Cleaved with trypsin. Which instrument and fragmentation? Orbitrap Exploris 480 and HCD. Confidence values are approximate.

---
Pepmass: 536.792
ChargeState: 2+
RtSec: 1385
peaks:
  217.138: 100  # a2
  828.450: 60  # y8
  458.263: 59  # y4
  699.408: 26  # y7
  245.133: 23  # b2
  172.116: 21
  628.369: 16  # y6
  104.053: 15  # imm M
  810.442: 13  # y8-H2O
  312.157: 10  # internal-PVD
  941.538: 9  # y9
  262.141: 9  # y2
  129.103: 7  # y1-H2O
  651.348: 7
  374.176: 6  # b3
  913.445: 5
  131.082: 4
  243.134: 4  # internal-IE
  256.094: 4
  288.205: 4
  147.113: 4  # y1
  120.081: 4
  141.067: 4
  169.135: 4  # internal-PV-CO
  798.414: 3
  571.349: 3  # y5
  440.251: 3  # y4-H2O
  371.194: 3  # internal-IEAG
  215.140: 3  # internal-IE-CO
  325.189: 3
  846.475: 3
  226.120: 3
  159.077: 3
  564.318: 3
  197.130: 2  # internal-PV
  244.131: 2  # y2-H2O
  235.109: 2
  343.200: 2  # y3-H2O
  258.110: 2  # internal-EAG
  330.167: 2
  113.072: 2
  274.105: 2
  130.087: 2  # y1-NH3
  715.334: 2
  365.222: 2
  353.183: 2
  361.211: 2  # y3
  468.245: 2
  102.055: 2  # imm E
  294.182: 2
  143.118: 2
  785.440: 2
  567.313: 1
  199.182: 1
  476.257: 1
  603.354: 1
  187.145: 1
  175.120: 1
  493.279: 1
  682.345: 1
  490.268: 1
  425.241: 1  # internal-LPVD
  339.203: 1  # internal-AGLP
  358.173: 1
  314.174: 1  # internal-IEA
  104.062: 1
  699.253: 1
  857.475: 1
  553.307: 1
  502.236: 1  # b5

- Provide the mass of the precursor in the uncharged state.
  Evaluating 2 × (m/z − 1.00728) gives 1071.569 Da.

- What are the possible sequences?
  MIEAGLPVDK
Estimated confidence: 0.99
Looks chimeric with: GTDFSAQAFK (2+), giving 159.077 is b2; 274.105 is b3; 294.182 is y2; 365.222 is y3; 493.279 is y4; 564.318 is y5; 651.348 is y6; 798.414 is y7; 913.445 is y8